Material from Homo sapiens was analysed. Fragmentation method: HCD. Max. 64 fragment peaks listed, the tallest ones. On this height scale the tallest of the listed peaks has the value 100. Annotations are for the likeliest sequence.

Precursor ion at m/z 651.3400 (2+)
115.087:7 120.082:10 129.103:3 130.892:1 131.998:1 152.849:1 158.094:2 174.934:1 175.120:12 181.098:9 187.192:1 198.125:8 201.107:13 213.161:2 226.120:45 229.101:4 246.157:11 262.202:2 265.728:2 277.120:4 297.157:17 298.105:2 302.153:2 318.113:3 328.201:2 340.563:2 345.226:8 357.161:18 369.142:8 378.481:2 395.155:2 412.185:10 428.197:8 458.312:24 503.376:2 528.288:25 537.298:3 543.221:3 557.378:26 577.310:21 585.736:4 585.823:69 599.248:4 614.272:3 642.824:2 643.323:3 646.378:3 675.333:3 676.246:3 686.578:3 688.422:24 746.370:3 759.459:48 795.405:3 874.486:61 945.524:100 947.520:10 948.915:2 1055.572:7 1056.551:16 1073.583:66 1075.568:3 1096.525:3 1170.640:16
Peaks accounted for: y_1 +R = 175.120, y_2 +A = 246.157, y_3 +V = 345.226, y_4 +L = 458.312, y_5 +V = 557.378, y_6 +M = 688.422, y_7 +A = 759.459, y_8 +D = 874.486, y_9 +A = 945.524, y_10 +Q = 1073.583, y_10++ = 537.298, y_11 +P = 1170.640, y_11++ = 585.823, b_2 +MP = 229.101, b_3 +Q = 357.161, b_4 +A = 428.197, b_5 +D = 543.221, y_1-NH3 = 158.094, y_3-NH3 = 328.201, y_10-H2O = 1055.572, y_10-NH3 = 1056.551, y_10-H2O++ = 528.288, y_11-NH3++ = 577.310, a_2 = 201.107, parent-NH3++ = 642.824, internal PQ-CO = 198.125, internal VL = 213.161, internal PQ = 226.120, internal PQA = 297.157, internal AMV = 302.153, internal DAM = 318.113, internal PQAD = 412.185, parent-NH3++ M+1 = 643.323
Top candidate: MPQADAMVLVAR - strong, 90%
Modified residues: none
Elemental formula: C55H96N16O16S2
Precursor mass error: +1.8 ppm
Intensity explained: 86%
Bonds covered: 11 of 11
Protein's organism: Homo sapiens
Observed mass: 1300.665 Da